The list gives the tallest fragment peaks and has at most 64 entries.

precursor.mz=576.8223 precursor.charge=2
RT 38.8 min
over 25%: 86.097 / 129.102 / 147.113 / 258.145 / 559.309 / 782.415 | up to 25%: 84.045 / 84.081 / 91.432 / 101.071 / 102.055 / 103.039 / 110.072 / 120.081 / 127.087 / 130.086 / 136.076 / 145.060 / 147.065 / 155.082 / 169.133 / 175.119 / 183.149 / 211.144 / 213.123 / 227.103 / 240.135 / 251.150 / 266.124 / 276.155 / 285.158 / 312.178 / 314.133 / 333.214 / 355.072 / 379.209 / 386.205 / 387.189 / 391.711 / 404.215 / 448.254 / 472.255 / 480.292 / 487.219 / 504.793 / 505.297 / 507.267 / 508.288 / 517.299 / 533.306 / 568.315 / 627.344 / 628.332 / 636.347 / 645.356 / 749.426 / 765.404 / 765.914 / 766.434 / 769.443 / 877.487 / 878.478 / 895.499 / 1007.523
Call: EKLEQHIQK
Assignment confidence: secure
Competing matches: none in contention
Modified residues: none | Elemental formula: C50H85N15O16 | Calculated mass: 1151.6299 Da | Matched intensity: 62% | Cleavages seen: 5 of 8 | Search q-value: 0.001 | Organism: Mus musculus | Precursor neutral mass: 1151.630 Da
Interpreted peaks: 147.113 -> y1+ | 782.415 -> y6+ | 391.711 -> y6++ | 895.499 -> y7+ | 448.254 -> y7++ | 258.145 -> b2+ | 628.332 -> b5+ | 878.478 -> b7+ | 129.102 -> y1-H2O+ | 130.086 -> y1-NH3+ | 508.288 -> y4-NH3+ | 636.347 -> y5-NH3+ | 877.487 -> y7-H2O+ | 240.135 -> b2-H2O+ | 102.055 -> a1+ | 568.315 -> p-NH3++ | 251.150 -> int. HI | 266.124 -> int. QH | 379.209 -> int. QHI | 507.267 -> int. QHIQ | 84.045 -> immonium E-H2O | 84.081 -> immonium K-NH3 | 86.097 -> immonium L/I | 101.071 -> immonium Q | 110.072 -> immonium H
Probable second peptide in the scan: GPVFAPPYEPLPESVK [z=3] - 155.082 -> b2+ | 333.214 -> y3+ | 472.255 -> b5+ | 559.309 -> y5+ | 769.443 -> y7+

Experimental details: Species: Mus musculus. Sample conditions: strain: B16F10; material: cells; genotype: stable expression of TurboID-MFN2; extract: streptavidin pull-down of biotinylated proteins. The protease here was trypsin. Fragmentation by HCD; spectra measured on Q Exactive.